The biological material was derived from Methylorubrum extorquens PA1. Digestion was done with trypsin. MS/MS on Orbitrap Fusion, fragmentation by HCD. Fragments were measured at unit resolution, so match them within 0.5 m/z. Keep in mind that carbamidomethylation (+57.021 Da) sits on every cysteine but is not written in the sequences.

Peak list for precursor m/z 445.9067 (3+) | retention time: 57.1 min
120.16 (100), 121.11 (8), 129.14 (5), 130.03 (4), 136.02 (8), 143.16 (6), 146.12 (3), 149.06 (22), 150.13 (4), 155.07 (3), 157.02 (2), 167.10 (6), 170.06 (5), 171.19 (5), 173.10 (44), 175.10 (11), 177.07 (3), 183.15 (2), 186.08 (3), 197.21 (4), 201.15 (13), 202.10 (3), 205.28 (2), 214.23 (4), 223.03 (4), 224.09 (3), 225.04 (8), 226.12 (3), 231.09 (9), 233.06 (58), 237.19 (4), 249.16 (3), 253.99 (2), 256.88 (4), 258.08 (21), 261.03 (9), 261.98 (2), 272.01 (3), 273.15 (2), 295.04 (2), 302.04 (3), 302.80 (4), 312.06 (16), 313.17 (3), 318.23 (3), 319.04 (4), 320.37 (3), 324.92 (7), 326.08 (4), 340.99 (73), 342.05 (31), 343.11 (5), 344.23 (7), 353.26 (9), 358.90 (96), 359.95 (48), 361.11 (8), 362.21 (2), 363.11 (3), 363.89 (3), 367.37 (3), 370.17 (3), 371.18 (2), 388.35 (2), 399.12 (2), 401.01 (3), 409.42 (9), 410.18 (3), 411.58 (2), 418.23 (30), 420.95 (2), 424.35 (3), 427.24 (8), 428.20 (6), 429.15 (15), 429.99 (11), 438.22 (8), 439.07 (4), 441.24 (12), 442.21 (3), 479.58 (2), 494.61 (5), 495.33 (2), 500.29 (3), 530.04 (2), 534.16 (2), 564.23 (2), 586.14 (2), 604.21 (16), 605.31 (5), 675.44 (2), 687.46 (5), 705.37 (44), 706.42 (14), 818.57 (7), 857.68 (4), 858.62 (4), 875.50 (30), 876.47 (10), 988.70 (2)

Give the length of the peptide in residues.
It has 11 residues.

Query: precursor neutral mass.
In daltons, 1334.698, from (m/z − 1.00728) × 3.

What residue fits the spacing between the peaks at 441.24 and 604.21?
The spacing comes out at 162.97. That corresponds to tyrosine (Y), residue mass 163.06.

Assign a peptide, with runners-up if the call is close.
FLSLGLTYEHR
Posterior probability: 99%

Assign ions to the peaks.
120.16 immonium F
136.02 immonium Y
175.10 y1
231.09 b4^2
233.06 a2
261.03 b2
312.06 y2
353.26 y5^2
429.15 y7-H2O^2
441.24 y3
442.21 y3 iso1
604.21 y4
605.31 y4 iso1
705.37 y5
706.42 y5 iso1
875.50 y7
876.47 y7 iso1

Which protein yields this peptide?
Isocitrate dehydrogenase [NADP] (icd, A0A1S1P833), residues 237 to 247.

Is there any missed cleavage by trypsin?
The peptide contains none.

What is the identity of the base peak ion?
The ion immonium F accounts for m/z 120.16: the immonium ion of phenylalanine.